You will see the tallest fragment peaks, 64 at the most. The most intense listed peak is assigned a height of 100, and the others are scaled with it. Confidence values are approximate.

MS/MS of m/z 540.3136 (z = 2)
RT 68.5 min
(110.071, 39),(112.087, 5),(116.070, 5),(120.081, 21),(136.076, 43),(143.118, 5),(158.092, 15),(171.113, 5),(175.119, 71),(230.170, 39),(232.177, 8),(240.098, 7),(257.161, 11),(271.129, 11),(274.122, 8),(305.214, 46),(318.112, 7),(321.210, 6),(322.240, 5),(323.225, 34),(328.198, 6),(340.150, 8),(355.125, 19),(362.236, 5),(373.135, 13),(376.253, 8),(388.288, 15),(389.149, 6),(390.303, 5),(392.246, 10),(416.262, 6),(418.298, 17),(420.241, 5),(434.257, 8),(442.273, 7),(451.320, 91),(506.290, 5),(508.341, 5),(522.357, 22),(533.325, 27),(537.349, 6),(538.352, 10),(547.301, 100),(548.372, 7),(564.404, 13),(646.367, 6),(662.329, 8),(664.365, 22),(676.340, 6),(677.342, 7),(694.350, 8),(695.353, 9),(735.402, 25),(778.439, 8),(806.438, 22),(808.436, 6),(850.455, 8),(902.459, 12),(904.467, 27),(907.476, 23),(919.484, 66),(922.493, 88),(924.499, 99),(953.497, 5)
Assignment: (tmtpro)-LDMAAVR (confidence 99%)
Modifications: a TMTpro tag on the N-terminus | Chemical formula: C40[13C]7H83N11[15N]2O13S | Theoretical neutral mass: 1078.6130 Da | Error: -0.3 ppm | Explained intensity: 33% | Bond coverage: 6 of 6 | Organism: Mus musculus | Observed mass: 1078.613 Da
Peak identities: immonium R-NH3 112.087, y1-NH3 158.092, y1 175.119, y2-NH3 257.161, internal MAA 274.122, whole tag 305.214, internal DMA 318.112, y3-NH3 328.198, internal DMAA 389.149, a1 390.303, y4 416.262, b1 418.298, b2 533.325, y5 547.301, y6 662.329, b3 664.365, b4 735.402, a5 778.439, b5 806.438

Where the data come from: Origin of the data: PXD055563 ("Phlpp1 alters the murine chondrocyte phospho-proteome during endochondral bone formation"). Derived from Mus musculus. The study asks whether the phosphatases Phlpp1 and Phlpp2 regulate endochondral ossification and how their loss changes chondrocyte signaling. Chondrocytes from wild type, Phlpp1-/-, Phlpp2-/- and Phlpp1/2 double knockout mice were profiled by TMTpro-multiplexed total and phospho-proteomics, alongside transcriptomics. The sample: material: chondrocytes; extract: total protein (unenriched); fraction: 06. The protease used was trypsin. The instrument in this experiment was Orbitrap Fusion Lumos.